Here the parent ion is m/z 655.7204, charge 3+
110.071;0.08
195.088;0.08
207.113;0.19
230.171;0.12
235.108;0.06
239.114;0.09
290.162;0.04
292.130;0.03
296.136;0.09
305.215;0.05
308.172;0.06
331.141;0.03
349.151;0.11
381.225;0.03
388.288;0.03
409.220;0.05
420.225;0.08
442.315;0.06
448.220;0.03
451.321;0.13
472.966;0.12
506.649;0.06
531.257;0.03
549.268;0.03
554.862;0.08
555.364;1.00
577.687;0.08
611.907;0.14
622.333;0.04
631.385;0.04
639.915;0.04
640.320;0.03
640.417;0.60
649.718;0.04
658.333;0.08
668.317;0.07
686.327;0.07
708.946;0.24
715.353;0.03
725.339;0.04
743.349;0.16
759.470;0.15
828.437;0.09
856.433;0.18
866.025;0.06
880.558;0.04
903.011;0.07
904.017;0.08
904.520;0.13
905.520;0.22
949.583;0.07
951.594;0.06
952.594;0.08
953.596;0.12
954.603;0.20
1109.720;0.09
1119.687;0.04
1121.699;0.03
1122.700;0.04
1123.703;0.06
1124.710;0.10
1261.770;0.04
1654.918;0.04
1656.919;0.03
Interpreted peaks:
- y4^2, 555.364
- y6^2, 640.417
- y7^2, 708.946
- a2, 207.113
- b9, 856.433
- b8, 743.349
- y8^2, 759.470
- y5^2, 611.907
- y1, 451.321
- b4, 349.151
- a9, 828.437
- y4, 1109.720
- int(THG), 296.136
- int(TH), 239.114
- H immonium, 110.071
- a7, 658.333
- a5, 420.225
- int(HG), 195.088
- y11^3, 577.687
- b7, 686.327
- b7-H2O, 668.317
- b2, 235.108
- y11^2, 866.025
- y2^2, 442.315
- int(HGL), 308.172
- int(THGL), 409.220
- tag ion, 305.215
- precursor-H2O^3, 649.718
- b8-H2O, 725.339
- a8, 715.353
- b3, 292.130
- b4-H2O, 331.141
- b5, 448.220
- b6, 549.268
- b6-H2O, 531.257
Possible peptides:
1) SFGGVTHGLPEK[TMTpro]K[TMTpro] | near certain, 99%
Molecular formula: C77[13C]14H147N19[15N]4O24
Calculated mass: 1964.1340 Da
Precursor mass error: +2.7 ppm
Matched intensity: 68%
Backbone bonds with an ion: 10 of 12
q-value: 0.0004
Protein match: Very long-chain specific acyl-CoA dehydrogenase, mitochondrial (Acadvl, P50544)
Position in protein: 288-300
Species: Mus musculus
Observed mass: 1964.139 Da
Order not fixed by the main ion series: S1-F2, P10-E11

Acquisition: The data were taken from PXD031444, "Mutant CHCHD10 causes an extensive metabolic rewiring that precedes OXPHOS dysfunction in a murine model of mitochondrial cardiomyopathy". The material is from Mus musculus. Experimental condition: material: heart. enzyme=trypsin. Acquired on Orbitrap Fusion Lumos with HCD.